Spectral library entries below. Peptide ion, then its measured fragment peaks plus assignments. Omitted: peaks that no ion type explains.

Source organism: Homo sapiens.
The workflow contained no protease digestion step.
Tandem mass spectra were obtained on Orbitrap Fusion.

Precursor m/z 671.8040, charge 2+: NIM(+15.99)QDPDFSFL
120.081[999] [imm(F)], 132.102[55] [y1], 200.139[78] [a2], 207.112[158] [internal FS-CO], 213.087[96] [internal DP], 235.108[106] [internal FS], 276.102[89] [internal M(+15.99)Q], 279.170[210] [y2]
375.169[74] [b3], 391.128[176] [internal M(+15.99)QD], 618.255[413] [b5], 725.351[228] [y6], 830.332[99] [b7], 977.405[231] [b8], 1046.427[538] [b9-H2O], 1064.436[519] [b9]
1193.495[830] [b10-H2O], 1211.508[122] [b10]
Certainty: 0.99

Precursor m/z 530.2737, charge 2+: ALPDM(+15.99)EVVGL
86.097[759] [imm(L/I)], 132.103[377] [y1], 157.135[228] [a2], 171.114[160] [y2-H2O], 185.130[154] [b2], 189.125[768] [y2], 288.194[163] [y3], 360.125[179] [internal PDM(+15.99)]
376.157[37] [internal M(+15.99)EV], 392.115[42] [internal DM(+15.99)E], 489.169[334] [internal PDM(+15.99)E], 544.247[42] [b5], 588.239[375] [internal PDM(+15.99)EV], 673.291[72] [b6], 687.306[207] [internal PDM(+15.99)EVV], 772.360[510] [b7]
843.435[47] [a8], 857.411[35] [y8-H2O], 871.430[999] [b8], 875.424[100] [y8], 928.452[322] [b9]
Certainty: 0.99

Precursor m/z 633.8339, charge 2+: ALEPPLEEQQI
101.071[38] [imm(Q)], 102.055[26] [imm(E)], 132.101[62] [y1], 157.133[238] [a2], 167.118[11] [b2-H2O], 183.149[52] [internal PL-CO], 185.128[255] [b2], 195.113[17] [internal PP]
209.092[21] [internal EP-H2O], 211.144[33] [internal PL], 227.102[22] [internal EP], 240.098[62] [internal EQ-H2O], 241.082[17] [internal EE-H2O], 242.150[62] [y2-H2O], 243.133[88] [y2-NH3], 257.125[19] [internal QQ]
258.108[18] [internal EQ], 259.092[11] [internal EE], 260.160[44] [y2], 308.197[67] [internal PPL], 314.171[254] [b3], 340.187[61] [internal LEP], 369.141[25] [internal EEQ-H2O], 370.209[22] [y3-H2O]
371.192[26] [y3-NH3], 387.151[17] [internal EEQ], 388.218[26] [y3], 411.224[27] [b4], 437.239[96] [internal LEPP], 469.228[23] [internal PLEE], 508.276[26] [b5], 515.210[12] [internal EEQQ]
517.261[63] [y4], 566.282[112] [internal PPLEE], 597.289[34] [internal PLEEQ], 621.360[206] [b6], 625.321[27] [p-NH3 2+], 628.289[14] [y5-H2O], 629.278[23] [y5-NH3], 646.305[94] [y5]
694.340[119] [internal PPLEEQ], 750.402[222] [b7], 856.440[47] [y7], 879.447[107] [b8], 935.485[36] [y8-H2O], 936.469[129] [y8-NH3], 953.493[999] [y8], 1007.506[153] [b9]
1064.527[111] [y9-H2O], 1135.561[315] [b10], 1177.610[80] [y10-H2O], 1266.649[248] [p]
Certainty: 0.99

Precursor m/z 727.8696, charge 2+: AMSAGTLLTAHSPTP
110.071[14] [imm(H)], 116.070[31] [y1], 175.090[21] [a2], 203.085[15] [b2], 272.106[17] [b3-H2O], 290.118[13] [b3], 626.831[13] [y13 2+], 710.349[18] [y7]
745.395[12] [b8], 823.431[19] [y8], 936.512[10] [y9], 1037.565[14] [y10], 1076.572[12] [y11-H2O], 1094.584[25] [y11], 1252.658[24] [y13], 1339.670[172] [b14]
1454.730[999] [p]
Certainty: 0.99

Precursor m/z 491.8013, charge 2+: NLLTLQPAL
84.044[186] [imm(Q-NH3)], 86.097[923] [imm(L/I)], 101.071[107] [imm(Q)], 132.102[274] [y1], 200.140[492] [a2], 203.139[114] [y2], 228.135[326] [b2], 300.193[999] [y3]
341.219[252] [b3], 424.258[198] [b4-H2O], 442.267[205] [b4], 537.342[301] [b5-H2O], 665.400[116] [b6-H2O], 683.411[881] [b6], 755.467[171] [y7], 851.503[151] [b8]
Certainty: 0.99